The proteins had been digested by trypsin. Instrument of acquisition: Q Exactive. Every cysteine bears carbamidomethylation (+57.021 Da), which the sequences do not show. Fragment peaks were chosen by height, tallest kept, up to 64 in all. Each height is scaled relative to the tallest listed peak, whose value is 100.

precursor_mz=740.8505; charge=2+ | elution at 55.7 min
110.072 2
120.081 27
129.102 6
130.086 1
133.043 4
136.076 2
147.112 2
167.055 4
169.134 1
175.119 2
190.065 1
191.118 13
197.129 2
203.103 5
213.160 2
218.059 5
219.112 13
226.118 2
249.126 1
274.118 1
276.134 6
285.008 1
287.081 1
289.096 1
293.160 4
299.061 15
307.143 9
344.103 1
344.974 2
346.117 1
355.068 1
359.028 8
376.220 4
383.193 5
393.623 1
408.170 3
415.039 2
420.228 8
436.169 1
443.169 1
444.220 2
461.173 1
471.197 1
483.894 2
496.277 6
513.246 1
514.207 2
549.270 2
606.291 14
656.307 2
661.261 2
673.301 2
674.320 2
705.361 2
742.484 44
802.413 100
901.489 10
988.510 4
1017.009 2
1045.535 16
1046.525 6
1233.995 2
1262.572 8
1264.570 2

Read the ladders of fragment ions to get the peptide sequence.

A precursor at m/z 740.8505 with charge 2+ means a neutral mass of 1479.686 Da.

y series from the C-terminal end, starting value H2O + H+ (19.018):
y1 147.112: +128.094 = K
y2 307.143: +160.031 = C(+57.02)
y3 420.228: +113.085 = L/I
y4 549.270: +129.042 = E
y5 606.291: +57.021 = G
y6 705.361: +99.070 = V
y7 802.413: +97.052 = P
y8 901.489: +99.076 = V
y9 988.510: +87.021 = S
y10 1045.535: +57.025 = G
y12 1262.572: +217.037 = a mass that would fit C(+57.02) + G
Delta (MH+ - last y): 218.12 = a mass that would fit A + F

b ions: N-terminus first, starting mass one proton (1.007):
b2 219.112: +218.105 = a mass that would fit A + F
b3 276.134: +57.022 = G
b4 436.169: +160.035 = C(+57.02)

Together the steps give [gap 218.105]GCGSVPVGELCK, with each open stretch written as its mass. Mass does not tell L from I, so L stands for either.

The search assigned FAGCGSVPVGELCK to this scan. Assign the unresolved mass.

- FA: calculated 218.106, observed 218.105
Calculated mass 1479.685 Da; observed 1479.686 Da.

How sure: 99%
Matched peaks:
| m/z | ion |
|---|---|
| 802.41 | y7 |
| 120.08 | imm. F |
| 1045.54 | y10 |
| 606.29 | y5 |
| 191.12 | a2 |
| 219.11 | b2 |
| 901.49 | y8 |
| 307.14 | y2 |
| 420.23 | y3 |
| 1262.57 | y12 |
| 276.13 | b3 |
| 496.28 | internal-PVGEL |
| 129.10 | y1-H2O |
| 218.06 | internal-GC |
| 383.19 | internal-PVGE |
| 133.04 | imm. C(cam) |
| 988.51 | y9 |
| 408.17 | a4 |
| 656.31 | internal-PVGELC |
| 705.36 | y6 |
| 549.27 | y4 |
| 197.13 | internal-VP |
| 147.11 | y1 |
| 169.13 | internal-VP-CO |
| 130.09 | y1-NH3 |
| 436.17 | b4 |
| 289.10 | internal-AGC |
| 346.12 | internal-AGCG |
| 190.07 | internal-GC-CO |